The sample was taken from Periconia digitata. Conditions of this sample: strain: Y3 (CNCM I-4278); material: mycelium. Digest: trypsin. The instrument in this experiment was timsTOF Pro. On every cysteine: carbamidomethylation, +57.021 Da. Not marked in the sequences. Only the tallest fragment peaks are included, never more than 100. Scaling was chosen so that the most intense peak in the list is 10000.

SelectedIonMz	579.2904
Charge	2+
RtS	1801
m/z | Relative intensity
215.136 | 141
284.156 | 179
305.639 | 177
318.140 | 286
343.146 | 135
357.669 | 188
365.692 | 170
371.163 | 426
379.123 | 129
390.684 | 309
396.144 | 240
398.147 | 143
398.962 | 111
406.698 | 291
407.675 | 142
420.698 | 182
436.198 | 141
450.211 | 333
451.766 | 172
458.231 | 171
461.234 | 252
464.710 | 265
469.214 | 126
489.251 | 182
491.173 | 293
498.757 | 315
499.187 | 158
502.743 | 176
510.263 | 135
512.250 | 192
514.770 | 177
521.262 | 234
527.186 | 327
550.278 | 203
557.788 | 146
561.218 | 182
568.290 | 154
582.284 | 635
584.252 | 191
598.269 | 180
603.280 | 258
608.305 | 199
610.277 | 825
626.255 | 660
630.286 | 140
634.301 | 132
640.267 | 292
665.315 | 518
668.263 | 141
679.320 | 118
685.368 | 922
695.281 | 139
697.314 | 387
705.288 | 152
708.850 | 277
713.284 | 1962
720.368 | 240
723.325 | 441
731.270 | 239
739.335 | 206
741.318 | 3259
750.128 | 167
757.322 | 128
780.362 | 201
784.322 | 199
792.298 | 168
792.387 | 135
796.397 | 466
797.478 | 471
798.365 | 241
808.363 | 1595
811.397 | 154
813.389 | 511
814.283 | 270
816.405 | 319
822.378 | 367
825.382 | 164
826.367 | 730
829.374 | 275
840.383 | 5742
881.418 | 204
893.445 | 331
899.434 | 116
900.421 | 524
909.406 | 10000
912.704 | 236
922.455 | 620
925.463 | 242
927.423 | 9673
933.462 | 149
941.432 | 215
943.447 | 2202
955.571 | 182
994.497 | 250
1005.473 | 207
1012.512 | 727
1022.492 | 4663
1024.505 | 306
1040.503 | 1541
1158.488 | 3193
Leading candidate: TLEEHMVSIV
Conf.: secure
Mods: none; Formula: C50H84N12O17S; Monoisotopic mass: 1156.5798 Da; Precursor error: -11.7 ppm; Cleavages seen: 7 of 9; Precursor neutral mass: 1156.566 Da; Order not shown by the fragments: T1-L2
Identified fragments:
* 215.136 = b2
* 305.639 = b5^2
* 371.163 = b6^2
* 398.147 = internal-EHM
* 420.698 = b7^2
* 527.186 = internal-EEHM
* 582.284 = a5
* 610.277 = b5
* 685.368 = y6
* 741.318 = b6
* 796.397 = y7-H2O
* 822.378 = b7-H2O
* 840.383 = b7
* 909.406 = b8-H2O
* 927.423 = b8
* 943.447 = y8
* 1012.512 = a9
* 1022.492 = b9-H2O
* 1040.503 = b9